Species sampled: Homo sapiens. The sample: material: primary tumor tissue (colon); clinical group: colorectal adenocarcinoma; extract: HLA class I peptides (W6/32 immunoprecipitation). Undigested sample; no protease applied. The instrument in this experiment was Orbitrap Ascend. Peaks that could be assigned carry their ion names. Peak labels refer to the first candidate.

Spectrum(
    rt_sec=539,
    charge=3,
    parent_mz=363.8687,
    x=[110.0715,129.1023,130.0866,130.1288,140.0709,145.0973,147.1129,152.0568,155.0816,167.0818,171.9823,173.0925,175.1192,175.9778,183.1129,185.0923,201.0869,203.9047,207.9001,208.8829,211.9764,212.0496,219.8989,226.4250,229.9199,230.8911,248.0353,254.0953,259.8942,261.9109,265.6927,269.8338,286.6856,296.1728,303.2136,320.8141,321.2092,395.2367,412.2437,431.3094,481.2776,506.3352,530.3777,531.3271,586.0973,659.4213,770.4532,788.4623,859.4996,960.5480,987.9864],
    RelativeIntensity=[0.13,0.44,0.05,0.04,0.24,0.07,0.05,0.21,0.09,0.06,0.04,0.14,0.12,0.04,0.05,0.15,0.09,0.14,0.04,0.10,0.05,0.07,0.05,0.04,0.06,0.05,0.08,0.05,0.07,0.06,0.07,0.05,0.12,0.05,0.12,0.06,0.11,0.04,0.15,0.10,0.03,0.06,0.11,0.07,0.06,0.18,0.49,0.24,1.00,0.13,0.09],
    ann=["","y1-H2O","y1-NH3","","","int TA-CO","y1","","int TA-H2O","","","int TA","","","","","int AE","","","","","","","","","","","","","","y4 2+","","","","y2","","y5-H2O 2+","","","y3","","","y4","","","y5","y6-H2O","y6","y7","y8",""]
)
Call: ETAEEVKRK
Reliability: very strong
Chemical formula: C45H80N14O17
Theoretical neutral mass: 1088.5826 Da
Precursor error: +1.5 ppm
Intensity explained: 56%
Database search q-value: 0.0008
Source protein: Myosin-9 (MYH9, P35579)
Location: 1381-1389
Residues whose order the peaks leave open: none